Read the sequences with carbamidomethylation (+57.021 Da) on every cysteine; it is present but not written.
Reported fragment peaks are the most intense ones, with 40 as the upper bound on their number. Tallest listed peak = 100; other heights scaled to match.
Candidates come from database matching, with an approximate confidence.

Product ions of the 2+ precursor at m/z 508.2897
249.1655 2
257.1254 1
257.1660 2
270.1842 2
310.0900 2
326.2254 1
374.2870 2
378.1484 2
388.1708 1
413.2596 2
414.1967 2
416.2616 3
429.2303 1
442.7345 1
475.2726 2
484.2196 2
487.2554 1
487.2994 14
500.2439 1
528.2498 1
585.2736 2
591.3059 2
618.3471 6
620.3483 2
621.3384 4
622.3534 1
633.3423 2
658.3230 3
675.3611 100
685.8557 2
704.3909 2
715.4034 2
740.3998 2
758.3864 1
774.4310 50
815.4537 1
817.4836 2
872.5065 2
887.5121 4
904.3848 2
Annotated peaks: 416.2616 y3 | 487.2994 y4 | 675.3611 y6 | 774.4310 y7 | 887.5121 y8
Potential peptides: {"GALVGMAQLR": "99%"}
Modified residues: none
Formula: C43H78N14O12S
Error: +0.4 ppm
Intensity explained: 72%
Bonds covered: 5 of 9
From protein: Podocan (PODN, Q7Z5L7)
Position in protein: 469-478
Protein's organism: Homo sapiens
Observed mass: 1014.565 Da
Order taken from the database: G1-A2, G5-M6, Q8-R10

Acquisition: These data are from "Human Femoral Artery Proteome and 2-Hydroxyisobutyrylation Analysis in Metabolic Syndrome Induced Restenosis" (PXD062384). The specimen is from Homo sapiens. The protease here was trypsin. The experiment used timsTOF Pro as its mass spectrometer. Where isotope peaks gave a fragment's charge, it was converted to its singly charged m/z.